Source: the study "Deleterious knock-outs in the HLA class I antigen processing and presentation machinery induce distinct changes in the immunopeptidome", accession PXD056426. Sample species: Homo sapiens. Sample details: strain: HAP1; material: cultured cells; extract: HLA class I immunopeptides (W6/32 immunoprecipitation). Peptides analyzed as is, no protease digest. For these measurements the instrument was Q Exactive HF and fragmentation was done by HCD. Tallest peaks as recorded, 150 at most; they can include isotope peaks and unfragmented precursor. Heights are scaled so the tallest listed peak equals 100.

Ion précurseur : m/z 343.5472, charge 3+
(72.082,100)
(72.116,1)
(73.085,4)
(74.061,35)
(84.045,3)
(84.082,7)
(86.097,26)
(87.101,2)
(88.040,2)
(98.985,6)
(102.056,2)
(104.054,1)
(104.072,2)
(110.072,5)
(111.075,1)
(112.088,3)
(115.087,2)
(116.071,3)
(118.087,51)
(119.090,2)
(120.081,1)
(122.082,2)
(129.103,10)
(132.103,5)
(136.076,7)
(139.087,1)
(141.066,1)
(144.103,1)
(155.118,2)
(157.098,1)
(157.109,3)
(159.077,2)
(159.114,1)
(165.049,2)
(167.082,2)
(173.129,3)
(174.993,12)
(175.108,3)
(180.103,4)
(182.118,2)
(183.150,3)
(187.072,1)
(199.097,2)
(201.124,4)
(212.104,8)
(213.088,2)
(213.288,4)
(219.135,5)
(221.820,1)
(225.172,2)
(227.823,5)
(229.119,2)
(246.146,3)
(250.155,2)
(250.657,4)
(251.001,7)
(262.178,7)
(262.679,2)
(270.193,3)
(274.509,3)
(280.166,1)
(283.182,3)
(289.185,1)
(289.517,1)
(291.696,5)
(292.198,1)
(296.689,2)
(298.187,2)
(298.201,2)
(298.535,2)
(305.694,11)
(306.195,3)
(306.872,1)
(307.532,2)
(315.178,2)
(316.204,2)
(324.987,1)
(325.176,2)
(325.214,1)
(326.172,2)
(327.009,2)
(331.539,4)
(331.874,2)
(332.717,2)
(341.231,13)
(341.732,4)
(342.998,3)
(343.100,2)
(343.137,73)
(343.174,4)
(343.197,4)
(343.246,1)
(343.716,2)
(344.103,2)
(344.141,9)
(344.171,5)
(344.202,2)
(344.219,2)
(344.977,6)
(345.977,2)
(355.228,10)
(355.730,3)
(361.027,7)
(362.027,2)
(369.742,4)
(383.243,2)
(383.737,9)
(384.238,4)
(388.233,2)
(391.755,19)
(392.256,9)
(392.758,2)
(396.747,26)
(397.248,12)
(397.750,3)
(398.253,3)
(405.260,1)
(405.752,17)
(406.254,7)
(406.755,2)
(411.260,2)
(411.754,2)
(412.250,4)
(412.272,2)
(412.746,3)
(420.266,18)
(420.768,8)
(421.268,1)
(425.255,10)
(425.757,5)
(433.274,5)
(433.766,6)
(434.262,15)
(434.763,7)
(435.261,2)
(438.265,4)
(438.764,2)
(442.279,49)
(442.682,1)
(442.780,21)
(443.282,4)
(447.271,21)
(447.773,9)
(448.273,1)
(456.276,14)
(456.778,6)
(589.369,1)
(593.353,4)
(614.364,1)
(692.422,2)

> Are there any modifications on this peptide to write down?
No reportable modification.

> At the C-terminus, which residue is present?
V, that is, valine.

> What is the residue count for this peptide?
A total of 9 residues.

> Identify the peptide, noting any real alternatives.
RLPRSVTTV
Confidence in the match: high

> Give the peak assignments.
118.087: y(1); 219.135: y(2); 270.193: b(2); 262.178: b(4)^2; 305.694: b(5)^2; 355.228: b(6)^2; 405.752: b(7)^2; 456.276: b(8)^2; 201.124: y(2)-H2O; 593.353: b(5)-NH3; 296.689: b(5)-H2O^2; 692.422: b(6)-NH3; 396.747: b(7)-H2O^2; 447.271: b(8)-H2O^2; 72.082: V immonium; 74.061: T immonium; 86.097: L/I immonium; 112.088: R-NH3 immonium; 73.085: V immonium iso1; 87.101: L/I immonium iso1; 119.090: y(1) iso1; 262.679: b(4)^2 iso1; 306.195: b(5)^2 iso1; 355.730: b(6)^2 iso1; 397.248: b(7)-H2O^2 iso1; 397.750: b(7)-H2O^2 iso2; 406.254: b(7)^2 iso1; 406.755: b(7)^2 iso2; 447.773: b(8)-H2O^2 iso1; 448.273: b(8)-H2O^2 iso2; 456.778: b(8)^2 iso1

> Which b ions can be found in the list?
b2, b4, b5, b6, b7 and b8.

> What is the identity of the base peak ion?
Peak at m/z 72.082, assigned V immonium: the immonium ion of valine.

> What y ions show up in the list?
y1 and y2.

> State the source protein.
Pre-mRNA-processing-splicing factor 8 (PRPF8, Q6P2Q9), residues 1160 to 1168.